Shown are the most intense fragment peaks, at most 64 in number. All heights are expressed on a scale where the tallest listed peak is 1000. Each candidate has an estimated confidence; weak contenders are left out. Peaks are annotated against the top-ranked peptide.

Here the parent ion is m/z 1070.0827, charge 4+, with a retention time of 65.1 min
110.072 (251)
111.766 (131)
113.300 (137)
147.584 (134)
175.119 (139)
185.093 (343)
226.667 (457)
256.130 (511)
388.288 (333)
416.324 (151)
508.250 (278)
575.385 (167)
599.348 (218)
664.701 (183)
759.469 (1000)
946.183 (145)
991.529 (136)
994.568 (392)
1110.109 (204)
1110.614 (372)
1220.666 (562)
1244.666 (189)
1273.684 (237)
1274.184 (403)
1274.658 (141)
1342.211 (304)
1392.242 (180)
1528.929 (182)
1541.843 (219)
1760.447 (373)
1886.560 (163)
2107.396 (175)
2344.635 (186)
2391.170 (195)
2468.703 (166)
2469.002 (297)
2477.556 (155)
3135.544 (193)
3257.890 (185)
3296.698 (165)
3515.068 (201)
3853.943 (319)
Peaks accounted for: 175.119 y1 +R; 994.568 y9; 1220.666 y11 +PE; 1110.109 y19++; 1244.666 y22++ +PGD; 185.093 b2 +(+42.01)-AA; 256.130 b3 +A; 759.469 b5 +AK(+304.21); 599.348 b9++; 575.385 internal AAK(+304.21); 110.072 imm. H; 1110.614 y19++ 13C
Candidates, best first:
  (+42.01)-AAAAK(+304.21)PNNLSLVVHGPGDLRLENYPIPEPGPNEVLLR (confidence 90%)
PTMs: acetylation on the N-terminus and a TMTpro tag on K5
Formula: C186[13C]7H311N51[15N]2O56
Theoretical neutral mass: 4276.3293 Da
Backbone bonds with an ion: 9 of 36
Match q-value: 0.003
Protein: Sorbitol dehydrogenase (SORD, Q00796)
Neutral mass: 4276.302 Da
Residues the ladder does not order: A1-A2, A4-K5, P6-L9, S10-G15, P16-D18, L19-I26, P27-E28, P29-L36

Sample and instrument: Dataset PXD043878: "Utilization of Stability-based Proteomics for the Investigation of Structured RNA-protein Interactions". Species of origin: Homo sapiens. Conditions of this sample: strain: LNCaP; material: nuclear lysate. Enzymatic digestion was performed using trypsin. Fragment spectra were generated by HCD and measured on Orbitrap Exploris 480.